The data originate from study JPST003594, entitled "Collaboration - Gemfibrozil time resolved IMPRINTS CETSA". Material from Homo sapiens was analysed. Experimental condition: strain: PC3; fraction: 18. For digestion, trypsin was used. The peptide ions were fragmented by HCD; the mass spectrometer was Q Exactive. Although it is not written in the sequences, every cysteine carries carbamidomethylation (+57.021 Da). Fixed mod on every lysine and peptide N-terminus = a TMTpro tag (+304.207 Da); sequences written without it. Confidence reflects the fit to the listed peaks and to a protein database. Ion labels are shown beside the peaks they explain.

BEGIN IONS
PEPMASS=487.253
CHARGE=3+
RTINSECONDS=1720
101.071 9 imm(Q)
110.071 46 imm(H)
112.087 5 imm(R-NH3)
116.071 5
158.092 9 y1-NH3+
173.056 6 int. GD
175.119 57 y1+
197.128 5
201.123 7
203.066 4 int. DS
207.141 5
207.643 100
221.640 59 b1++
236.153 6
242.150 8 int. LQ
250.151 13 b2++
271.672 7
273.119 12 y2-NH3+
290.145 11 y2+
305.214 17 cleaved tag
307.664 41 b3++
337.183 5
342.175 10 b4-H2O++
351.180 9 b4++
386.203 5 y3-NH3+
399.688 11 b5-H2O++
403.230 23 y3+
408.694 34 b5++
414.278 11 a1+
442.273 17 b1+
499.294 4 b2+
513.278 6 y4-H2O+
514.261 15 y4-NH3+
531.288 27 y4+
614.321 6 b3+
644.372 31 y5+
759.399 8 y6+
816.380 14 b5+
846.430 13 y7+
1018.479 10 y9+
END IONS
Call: HGDSDLQLDR (prob. 99%)
Modifications: only the fixed ones
Molecular formula: C54[13C]7H99N17[15N]2O22
Calculated mass: 1458.7388 Da
Matched intensity: 80%
Cleavages seen: 9 of 9
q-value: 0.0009
Protein: Tubulin beta chain (TUBB, P07437)
Species: Homo sapiens
Neutral mass: 1458.737 Da